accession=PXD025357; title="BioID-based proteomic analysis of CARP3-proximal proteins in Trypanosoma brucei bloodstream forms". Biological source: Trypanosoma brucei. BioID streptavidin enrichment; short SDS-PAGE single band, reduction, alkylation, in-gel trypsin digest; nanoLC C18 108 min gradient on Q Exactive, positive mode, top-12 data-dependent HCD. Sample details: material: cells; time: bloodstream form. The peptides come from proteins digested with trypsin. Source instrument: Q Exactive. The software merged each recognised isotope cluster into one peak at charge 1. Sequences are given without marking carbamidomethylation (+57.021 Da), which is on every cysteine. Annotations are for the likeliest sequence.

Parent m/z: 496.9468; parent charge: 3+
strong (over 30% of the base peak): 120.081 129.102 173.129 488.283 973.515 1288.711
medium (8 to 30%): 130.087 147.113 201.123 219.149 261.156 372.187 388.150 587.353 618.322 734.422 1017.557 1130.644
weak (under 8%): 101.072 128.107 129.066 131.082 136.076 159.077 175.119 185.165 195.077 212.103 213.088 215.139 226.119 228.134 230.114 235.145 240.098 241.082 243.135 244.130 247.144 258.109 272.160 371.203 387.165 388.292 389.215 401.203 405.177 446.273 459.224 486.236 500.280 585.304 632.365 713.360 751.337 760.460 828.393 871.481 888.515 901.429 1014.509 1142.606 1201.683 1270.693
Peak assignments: 147.113: y1, 388.292: y3, 632.365: y5, 760.460: y6, 888.515: y7, 1017.557: y8, 1130.644: y9, 1201.683: y10, 1288.711: y11, 201.123: b2, 129.102: y1-H2O, 130.087: y1-NH3, 871.481: y7-NH3, 500.280: y8-H2O++, 1270.693: y11-H2O, 173.129: a2, 272.160: internal ISA, 401.203: internal SALE, 101.072: immonium Q
Best hit: SISALEQKEDLKK 99%
Calculated monoisotopic mass: 1487.8195 Da
Protein match: 14-3-3-like protein, putative (Tb11.02.4700, Q384Y3)
Position in protein: 68-80
Measured neutral mass: 1487.819 Da
Order not shown by the fragments: S1-I2, E9-D10, L11-K12